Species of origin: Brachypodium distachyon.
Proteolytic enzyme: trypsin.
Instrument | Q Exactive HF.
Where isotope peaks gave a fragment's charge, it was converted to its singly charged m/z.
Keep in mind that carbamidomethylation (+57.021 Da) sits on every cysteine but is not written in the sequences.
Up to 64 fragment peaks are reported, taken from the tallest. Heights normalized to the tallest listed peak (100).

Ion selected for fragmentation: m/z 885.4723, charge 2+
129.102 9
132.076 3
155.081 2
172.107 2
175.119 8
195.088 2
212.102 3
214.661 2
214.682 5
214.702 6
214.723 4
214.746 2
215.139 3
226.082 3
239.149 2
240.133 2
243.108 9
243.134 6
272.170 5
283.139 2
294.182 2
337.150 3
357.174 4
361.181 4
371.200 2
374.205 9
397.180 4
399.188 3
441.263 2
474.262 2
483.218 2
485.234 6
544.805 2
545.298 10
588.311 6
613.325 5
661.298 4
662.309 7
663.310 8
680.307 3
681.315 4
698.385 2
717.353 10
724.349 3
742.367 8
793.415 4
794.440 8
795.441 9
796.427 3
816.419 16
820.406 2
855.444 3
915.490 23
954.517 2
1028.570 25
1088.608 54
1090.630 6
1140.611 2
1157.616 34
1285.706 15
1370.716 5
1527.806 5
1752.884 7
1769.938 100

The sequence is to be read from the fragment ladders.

The precursor's neutral mass is 1768.930 Da, given m/z 885.4723 and charge 2+.

y series, reading in from the C-terminus, initial value water plus a proton (19.018):
y1 175.119: +156.101 = R
y? 361.181: +186.062 = a gap that fits W, or A + D, or E + G (order open)
y? 474.262: +113.081 = L/I
y? 588.311: +114.049 = N
y? 717.353: +129.042 = E
y? 816.419: +99.066 = V
y? 915.490: +99.071 = V
y? 1028.570: +113.080 = L/I
y? 1157.616: +129.046 = E
y? 1285.706: +128.090 = K
y? 1527.806: +242.100 = a gap that fits N + Q (order open)
MH+ exceeds the last y ion by 242.13, corresponding to a gap that fits E + L/I, or K + N (order open)

b-ion series, N-terminus onward, starting at 1.007 (a proton):
b2 243.134: +242.127 = a gap that fits E + L/I, or K + N (order open)
b3 357.174: +114.040 = N
b4 485.234: +128.060 = Q
b5 613.325: +128.091 = K
b6 742.367: +129.042 = E
b7 855.444: +113.077 = L/I
b8 954.517: +99.073 = V

Partial sequence: [242.127]NQKELVVENL[186.062]R. Read L as L or I.

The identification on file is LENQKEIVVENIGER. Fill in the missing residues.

- LE: calculated 242.127, observed 242.127
- GE: calculated 186.064, observed 186.062
Calculated mass 1768.932 Da; observed 1768.930 Da.

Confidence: 99%
Fragment ions: 175.119 = y1; 215.139 = a2; 243.134 = b2; 357.174 = b3; 361.181 = y3; 371.200 = internal NQK; 474.262 = y4; 485.234 = b4; 588.311 = y5; 613.325 = b5; 698.385 = y12-18^2+; 717.353 = y6; 724.349 = b6-18; 742.367 = b6; 816.419 = y7; 820.406 = y14-17^2+; 855.444 = b7; 915.490 = y8; 954.517 = b8; 1028.570 = y9; 1157.616 = y10; 1285.706 = y11; 1527.806 = y13; 1769.938 = precursor